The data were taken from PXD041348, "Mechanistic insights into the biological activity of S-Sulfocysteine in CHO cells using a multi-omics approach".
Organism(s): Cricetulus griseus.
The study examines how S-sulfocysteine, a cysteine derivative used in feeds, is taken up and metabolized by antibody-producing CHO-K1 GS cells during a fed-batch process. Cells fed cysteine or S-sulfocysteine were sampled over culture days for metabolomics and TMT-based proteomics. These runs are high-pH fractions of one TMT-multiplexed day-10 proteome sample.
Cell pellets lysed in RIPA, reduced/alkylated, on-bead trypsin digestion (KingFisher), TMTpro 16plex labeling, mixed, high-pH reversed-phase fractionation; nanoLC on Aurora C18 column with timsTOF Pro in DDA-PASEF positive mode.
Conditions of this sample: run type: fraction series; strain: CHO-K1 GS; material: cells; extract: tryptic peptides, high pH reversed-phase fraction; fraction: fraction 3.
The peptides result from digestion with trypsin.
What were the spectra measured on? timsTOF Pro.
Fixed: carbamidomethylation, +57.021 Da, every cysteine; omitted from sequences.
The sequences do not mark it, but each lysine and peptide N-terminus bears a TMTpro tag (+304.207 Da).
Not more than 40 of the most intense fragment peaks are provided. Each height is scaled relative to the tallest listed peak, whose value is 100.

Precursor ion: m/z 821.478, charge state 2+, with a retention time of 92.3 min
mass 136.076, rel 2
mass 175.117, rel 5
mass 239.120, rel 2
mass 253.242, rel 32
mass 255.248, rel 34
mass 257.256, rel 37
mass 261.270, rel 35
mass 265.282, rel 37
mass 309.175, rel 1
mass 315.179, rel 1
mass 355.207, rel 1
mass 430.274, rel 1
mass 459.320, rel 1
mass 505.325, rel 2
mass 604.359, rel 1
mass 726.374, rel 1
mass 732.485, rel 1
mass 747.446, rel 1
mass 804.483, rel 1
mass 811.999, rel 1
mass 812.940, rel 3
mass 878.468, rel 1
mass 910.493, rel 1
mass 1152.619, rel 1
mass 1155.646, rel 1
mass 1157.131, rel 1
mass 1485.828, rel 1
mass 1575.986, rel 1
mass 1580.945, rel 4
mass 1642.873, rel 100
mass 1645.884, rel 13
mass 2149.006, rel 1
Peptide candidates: {"TVGAVALDCK": "45%"}
Measured neutral mass: 1640.941 Da
Labelled peaks: 505.325: b2, 726.374: y3, 910.493: y5